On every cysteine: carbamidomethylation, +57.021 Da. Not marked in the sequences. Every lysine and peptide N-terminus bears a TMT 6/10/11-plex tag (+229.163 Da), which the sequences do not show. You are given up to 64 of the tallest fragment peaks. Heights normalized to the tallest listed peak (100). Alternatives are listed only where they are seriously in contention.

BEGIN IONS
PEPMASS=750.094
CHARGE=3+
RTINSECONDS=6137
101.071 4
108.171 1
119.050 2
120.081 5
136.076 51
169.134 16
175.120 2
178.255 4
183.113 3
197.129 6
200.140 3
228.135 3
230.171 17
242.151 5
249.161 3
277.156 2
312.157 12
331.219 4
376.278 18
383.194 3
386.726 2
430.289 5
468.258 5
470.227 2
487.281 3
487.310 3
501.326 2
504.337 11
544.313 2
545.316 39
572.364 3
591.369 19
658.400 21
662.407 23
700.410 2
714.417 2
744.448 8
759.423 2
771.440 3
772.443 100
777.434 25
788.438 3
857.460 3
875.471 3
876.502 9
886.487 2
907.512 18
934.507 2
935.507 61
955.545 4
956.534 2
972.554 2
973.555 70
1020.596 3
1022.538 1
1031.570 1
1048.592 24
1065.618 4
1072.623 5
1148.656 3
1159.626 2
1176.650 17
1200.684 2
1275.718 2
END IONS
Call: TVDLNYLQVPVDASQK (confidence 0.99)
Modified residues: only the fixed ones; Formula: C95[13C]8H168N22[15N]2O31; Bonds covered: 15 of 15; Protein match: YdjG (Dhaf_3076, B8G038); Position in protein: 190-205; Measured neutral mass: 2247.260 Da; Residues whose order the peaks leave open: none
What each peak is:
  376.278 y1
  504.337 y2
  591.369 y3
  662.407 y4
  777.434 y5
  876.502 y6
  973.555 y7
  487.281 y7²⁺
  1072.623 y8
  1200.684 y9
  331.219 b1
  430.289 b2
  545.316 b3
  658.400 b4
  772.443 b5
  935.507 b6
  1048.592 b7
  1176.650 b8
  1275.718 b9
  487.310 y2-NH3
  759.423 y5-H2O
  955.545 y7-H2O
  956.534 y7-NH3
  1031.570 b7-NH3
  1159.626 b8-NH3
  744.448 a5
  907.512 a6
  1020.596 a7
  1148.656 a8
  169.134 int VP-CO
  197.129 int VP
  200.140 int LN-CO
  228.135 int LN
  242.151 int LQ
  249.161 int YL-CO
  277.156 int YL
  312.157 int PVD
  383.194 int PVDA
  470.227 int PVDAS
  101.071 Q immonium
  136.076 Y immonium
  230.171 whole tag

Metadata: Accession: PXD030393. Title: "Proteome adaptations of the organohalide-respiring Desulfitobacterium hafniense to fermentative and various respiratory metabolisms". Sampled organism(s): Desulfitobacterium hafniense DCB-2. Recorded for this sample: strain: DCB-2; material: cells; extract: OFF-Gel peptide fraction; fraction: 01. The proteins underwent trypsin digestion. Precursors were fragmented using HCD; instrument: Orbitrap Fusion Lumos.